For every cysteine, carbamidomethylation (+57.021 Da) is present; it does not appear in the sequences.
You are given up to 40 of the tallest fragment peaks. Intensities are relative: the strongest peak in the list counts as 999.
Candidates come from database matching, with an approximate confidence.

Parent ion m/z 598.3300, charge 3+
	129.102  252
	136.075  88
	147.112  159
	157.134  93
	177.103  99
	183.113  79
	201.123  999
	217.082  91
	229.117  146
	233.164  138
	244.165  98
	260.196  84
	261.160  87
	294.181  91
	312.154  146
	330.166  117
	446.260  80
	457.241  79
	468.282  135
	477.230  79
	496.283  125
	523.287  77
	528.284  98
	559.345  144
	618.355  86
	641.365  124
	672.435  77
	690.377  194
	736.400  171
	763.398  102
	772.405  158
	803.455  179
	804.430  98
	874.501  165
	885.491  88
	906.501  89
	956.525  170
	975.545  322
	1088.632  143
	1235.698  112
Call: DIDTIFLTAITADQKK (almost certain)
PTMs: none | Chemical formula: C80H133N19O27 | Mass error: +3.5 ppm | Matched intensity: 57% | Protein match: Adenylate kinase (100123971, A0A7M7GCY1) | Precursor neutral mass: 1791.968 Da
Assigned peaks:
a2	201.123
y9	975.545
y1-H2O	129.102
y6	690.377
y7	803.455
y8	874.501
y1	147.112
int. IDT-H2O	312.154
b2	229.117
y10	1088.632
int. IF-CO	233.164
int. IDT	330.166
y11	1235.698
int. DT	217.082
int. IF	261.160
y11²⁺	618.355

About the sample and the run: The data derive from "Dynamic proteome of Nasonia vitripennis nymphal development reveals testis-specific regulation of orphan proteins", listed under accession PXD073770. Source organism: Nasonia vitripennis. The protease here was trypsin. The data come from Q Exactive HF.